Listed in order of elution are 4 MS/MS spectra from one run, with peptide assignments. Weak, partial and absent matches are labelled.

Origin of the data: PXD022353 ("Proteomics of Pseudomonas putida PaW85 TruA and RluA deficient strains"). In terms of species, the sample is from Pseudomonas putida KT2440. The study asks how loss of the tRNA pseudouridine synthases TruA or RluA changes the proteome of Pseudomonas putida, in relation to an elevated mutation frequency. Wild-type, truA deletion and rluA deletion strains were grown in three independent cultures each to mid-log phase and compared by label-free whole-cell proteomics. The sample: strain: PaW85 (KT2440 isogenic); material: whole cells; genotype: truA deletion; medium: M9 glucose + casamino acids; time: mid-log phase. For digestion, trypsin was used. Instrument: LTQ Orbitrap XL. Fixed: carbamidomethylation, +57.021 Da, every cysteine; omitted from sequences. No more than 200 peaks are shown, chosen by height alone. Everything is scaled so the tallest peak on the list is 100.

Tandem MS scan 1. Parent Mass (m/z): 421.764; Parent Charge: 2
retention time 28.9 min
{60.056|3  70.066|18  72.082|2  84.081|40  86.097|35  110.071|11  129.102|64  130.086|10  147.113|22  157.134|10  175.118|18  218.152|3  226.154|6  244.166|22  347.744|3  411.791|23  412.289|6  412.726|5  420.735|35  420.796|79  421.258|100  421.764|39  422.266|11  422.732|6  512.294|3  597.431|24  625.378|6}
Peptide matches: {"KPRDKAK": "uncertain", "RQQVLAK": "outside chance"}
What each peak is (top candidate): 129.10 y(1)-18, 84.08 imm. K-17, 421.76 precursor^2+, 147.11 y(1), 70.07 imm. P, 422.27 precursor^2+ iso1, 130.09 y(1)-17, 625.38 b(5), 226.15 b(2), 218.15 y(2)

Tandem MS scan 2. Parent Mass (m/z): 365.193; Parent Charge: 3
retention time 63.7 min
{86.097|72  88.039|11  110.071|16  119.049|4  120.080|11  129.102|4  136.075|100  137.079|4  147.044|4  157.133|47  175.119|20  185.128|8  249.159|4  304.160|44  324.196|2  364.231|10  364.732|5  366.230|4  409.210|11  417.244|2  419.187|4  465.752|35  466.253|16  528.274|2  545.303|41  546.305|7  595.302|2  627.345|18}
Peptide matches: {"YLRELDER": "probable"}
Formula: C47H76N14O16 | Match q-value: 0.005
What each peak is: 136.08 imm. Y, 86.10 imm. L/I, 304.16 y(2), 465.75 y(7)^2+, 175.12 y(1), 466.25 y(7)^2+ iso1, 88.04 imm. D, 409.21 y(6)^2+, 419.19 y(3), 137.08 imm. Y iso1, 249.16 a(2)

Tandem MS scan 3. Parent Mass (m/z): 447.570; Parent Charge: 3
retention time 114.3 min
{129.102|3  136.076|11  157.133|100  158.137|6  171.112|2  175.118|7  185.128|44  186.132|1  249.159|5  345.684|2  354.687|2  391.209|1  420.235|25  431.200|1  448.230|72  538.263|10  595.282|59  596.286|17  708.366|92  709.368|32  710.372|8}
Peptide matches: {"RYAEIGFEISR": "uncertain"}
What each peak is: 708.37 y(6), 709.37 y(6) iso1, 136.08 imm. Y, 710.37 y(6) iso2, 175.12 y(1), 354.69 y(6)^2+, 345.68 b(6)^2+, 391.21 b(3)

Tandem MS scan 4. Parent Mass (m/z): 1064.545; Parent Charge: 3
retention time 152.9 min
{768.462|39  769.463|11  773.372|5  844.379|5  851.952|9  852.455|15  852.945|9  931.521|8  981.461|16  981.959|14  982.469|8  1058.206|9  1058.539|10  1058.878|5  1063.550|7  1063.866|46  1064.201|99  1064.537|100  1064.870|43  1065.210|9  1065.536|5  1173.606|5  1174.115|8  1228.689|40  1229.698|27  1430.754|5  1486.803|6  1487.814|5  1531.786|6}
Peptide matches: no reliable match